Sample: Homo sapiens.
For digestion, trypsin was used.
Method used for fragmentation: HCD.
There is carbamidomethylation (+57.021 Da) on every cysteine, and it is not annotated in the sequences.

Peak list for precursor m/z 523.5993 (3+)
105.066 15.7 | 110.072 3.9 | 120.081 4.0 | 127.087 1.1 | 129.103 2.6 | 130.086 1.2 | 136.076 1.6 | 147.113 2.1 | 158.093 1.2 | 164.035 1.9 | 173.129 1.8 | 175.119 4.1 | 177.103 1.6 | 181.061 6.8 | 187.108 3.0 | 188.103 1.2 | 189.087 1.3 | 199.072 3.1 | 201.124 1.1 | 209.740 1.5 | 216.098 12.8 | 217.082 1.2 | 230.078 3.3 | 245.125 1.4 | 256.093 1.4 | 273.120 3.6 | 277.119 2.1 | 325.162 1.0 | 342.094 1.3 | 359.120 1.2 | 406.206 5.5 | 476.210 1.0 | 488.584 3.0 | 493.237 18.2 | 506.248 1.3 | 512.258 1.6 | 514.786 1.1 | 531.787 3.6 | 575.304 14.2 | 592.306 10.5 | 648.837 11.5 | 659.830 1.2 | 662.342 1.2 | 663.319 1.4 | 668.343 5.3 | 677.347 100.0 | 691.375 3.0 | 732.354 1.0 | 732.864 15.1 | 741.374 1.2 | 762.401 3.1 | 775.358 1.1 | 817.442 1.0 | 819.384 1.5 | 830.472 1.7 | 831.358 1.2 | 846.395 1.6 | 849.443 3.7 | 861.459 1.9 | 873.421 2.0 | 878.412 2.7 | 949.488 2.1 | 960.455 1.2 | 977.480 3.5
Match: SQGFSGRSAVVSGSSR [almost certain]
Modifications: none | Monoisotopic mass: 1567.7703 Da | Explained intensity: 75% | Bonds covered: 11 of 15
Interpreted peaks:
175.119 → y1
406.206 → y4
493.237 → y5
592.306 → y6
691.375 → y7
849.443 → y9
531.787 → y11^2
575.304 → y12^2
648.837 → y13^2
677.347 → y14^2
741.374 → y15^2
216.098 → b2
273.120 → b3
878.412 → b9
977.480 → b10
158.093 → y1-17
476.210 → y5-17
668.343 → y14-18^2
732.864 → y15-17^2
199.072 → b2-17
256.093 → b3-17
960.455 → b10-17
188.103 → a2
245.125 → a3
949.488 → a10
187.108 → internal VS
120.081 → imm(F)